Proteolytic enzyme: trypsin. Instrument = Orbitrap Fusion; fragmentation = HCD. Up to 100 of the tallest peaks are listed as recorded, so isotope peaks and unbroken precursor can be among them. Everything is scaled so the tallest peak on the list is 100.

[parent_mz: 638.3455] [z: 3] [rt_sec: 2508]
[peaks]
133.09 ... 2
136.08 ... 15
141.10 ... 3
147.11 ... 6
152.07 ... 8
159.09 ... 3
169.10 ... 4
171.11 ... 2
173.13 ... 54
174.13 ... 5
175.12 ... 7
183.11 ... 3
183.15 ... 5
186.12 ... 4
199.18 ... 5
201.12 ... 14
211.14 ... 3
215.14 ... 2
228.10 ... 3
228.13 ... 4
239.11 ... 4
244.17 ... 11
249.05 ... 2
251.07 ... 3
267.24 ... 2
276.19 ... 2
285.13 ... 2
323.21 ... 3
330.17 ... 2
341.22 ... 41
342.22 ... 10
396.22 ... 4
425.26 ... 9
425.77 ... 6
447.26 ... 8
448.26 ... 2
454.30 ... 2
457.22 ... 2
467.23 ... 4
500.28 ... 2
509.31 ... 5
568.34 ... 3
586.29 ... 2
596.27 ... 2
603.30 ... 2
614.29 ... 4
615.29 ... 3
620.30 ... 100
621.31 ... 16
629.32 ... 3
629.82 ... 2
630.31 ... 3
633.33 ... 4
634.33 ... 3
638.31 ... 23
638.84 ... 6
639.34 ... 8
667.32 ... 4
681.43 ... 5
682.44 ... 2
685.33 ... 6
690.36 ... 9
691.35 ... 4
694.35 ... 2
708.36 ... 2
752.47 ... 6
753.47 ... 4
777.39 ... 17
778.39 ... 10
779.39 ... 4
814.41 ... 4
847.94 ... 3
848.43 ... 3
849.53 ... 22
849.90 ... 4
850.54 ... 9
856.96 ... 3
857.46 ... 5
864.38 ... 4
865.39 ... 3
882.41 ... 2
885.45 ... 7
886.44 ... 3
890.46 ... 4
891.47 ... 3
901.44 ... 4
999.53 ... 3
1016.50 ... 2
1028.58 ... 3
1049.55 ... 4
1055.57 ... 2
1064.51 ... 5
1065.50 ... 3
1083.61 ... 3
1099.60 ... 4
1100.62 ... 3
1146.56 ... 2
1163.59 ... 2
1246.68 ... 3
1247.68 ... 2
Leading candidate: unassigned
Observed mass: 1912.015 Da